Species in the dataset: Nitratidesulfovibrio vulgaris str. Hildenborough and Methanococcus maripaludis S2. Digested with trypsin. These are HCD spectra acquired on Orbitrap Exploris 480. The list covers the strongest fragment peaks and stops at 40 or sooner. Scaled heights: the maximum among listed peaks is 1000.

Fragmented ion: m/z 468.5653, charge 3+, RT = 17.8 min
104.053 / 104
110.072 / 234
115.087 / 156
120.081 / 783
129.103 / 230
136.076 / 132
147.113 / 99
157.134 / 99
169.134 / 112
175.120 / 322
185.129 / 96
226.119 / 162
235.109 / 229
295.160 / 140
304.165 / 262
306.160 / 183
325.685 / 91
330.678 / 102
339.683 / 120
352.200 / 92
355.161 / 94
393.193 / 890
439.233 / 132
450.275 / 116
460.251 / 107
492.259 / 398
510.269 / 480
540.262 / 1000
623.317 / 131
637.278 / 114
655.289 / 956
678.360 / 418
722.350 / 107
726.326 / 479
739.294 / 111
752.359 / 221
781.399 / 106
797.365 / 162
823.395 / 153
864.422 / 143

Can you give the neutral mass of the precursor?
Applying (m/z − 1.00728) × 3 yields 1402.674 Da.

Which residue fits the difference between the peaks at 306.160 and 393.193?
The gap amounts to 87.033; the matching residue is serine (S) at residue mass 87.032.

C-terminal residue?
Arginine, written R.

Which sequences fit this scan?
#1 LTHSAPAADFSMR, probability 99%

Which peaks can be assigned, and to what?
y4 = 540.26, y5 = 655.29, y3 = 393.19, immonium F = 120.08, b5 = 510.27, y6 = 726.33, b7 = 678.36, b5-H2O = 492.26, y1 = 175.12, b6²⁺ = 304.17, immonium H = 110.07, int(FS) = 235.11, y2 = 306.16, y7 = 797.37, b9 = 864.42, b6-H2O²⁺ = 295.16, b4 = 439.23, b7²⁺ = 339.68, y5-H2O = 637.28, immonium M = 104.05, b7-H2O²⁺ = 330.68, int(PAAD) = 355.16, b3 = 352.20